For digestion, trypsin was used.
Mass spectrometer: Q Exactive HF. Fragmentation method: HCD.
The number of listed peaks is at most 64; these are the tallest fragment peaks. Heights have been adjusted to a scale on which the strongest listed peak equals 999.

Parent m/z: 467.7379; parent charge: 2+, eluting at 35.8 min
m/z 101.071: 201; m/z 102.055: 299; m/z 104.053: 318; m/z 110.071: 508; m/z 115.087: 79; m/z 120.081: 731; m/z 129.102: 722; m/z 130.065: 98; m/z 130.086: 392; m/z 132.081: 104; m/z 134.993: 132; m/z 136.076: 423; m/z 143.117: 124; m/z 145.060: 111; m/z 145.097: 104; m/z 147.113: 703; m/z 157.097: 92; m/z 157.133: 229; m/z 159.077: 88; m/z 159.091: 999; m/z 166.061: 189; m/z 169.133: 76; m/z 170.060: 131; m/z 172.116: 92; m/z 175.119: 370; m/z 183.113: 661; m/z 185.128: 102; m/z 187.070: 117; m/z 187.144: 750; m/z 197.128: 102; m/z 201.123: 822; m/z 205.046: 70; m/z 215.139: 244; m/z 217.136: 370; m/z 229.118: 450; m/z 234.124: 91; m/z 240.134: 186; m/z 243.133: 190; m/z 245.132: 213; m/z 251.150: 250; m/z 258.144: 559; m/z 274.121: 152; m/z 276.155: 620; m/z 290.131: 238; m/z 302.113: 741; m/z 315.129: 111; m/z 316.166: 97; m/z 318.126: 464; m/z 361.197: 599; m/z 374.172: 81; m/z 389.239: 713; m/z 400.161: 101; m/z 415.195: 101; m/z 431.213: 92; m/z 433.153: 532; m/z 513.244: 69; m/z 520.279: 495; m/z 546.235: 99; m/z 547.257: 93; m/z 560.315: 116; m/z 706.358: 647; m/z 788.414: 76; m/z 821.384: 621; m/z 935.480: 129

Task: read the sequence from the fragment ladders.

For the precursor at m/z 467.7379 in charge state 2+, the neutral mass is 933.461 Da.

For the y series, read from the C-terminus and start from water plus a proton (19.018):
y1 147.113: +128.095 = K
y2 276.155: +129.042 = E
y3 389.239: +113.084 = L/I
y4 520.279: +131.040 = M
y5 706.358: +186.079 = W
y6 821.384: +115.026 = D
Last y ion to MH+: 113.08 = L/I

b series from the N-terminal end, starting value H+ (1.007):
b2 229.118: +228.111 = possibly D + L/I, or E + V, or M + P (order not shown)
b3 415.195: +186.077 = W
b4 546.235: +131.040 = M
Final b -> MH+ less water: 370.22 = an unresolved gap

LDWMLEK matches; calculated mass 933.463 Da. The mass differences alone cannot distinguish L from I.

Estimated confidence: high
Ions assigned:
ion	m/z
y1 +K	147.113
y2 +E	276.155
y3 +L	389.239
y4 +M	520.279
y5 +W	706.358
y6 +D	821.384
b2 +LD	229.118
b3 +W	415.195
b4 +M	546.235
y1-H2O	129.102
y1-NH3	130.086
y2-H2O	258.144
a2	201.123
internal MLE	374.172
internal WML	431.213
internal DWM	433.153
imm(E)	102.055
imm(M)	104.053
imm(W)	159.091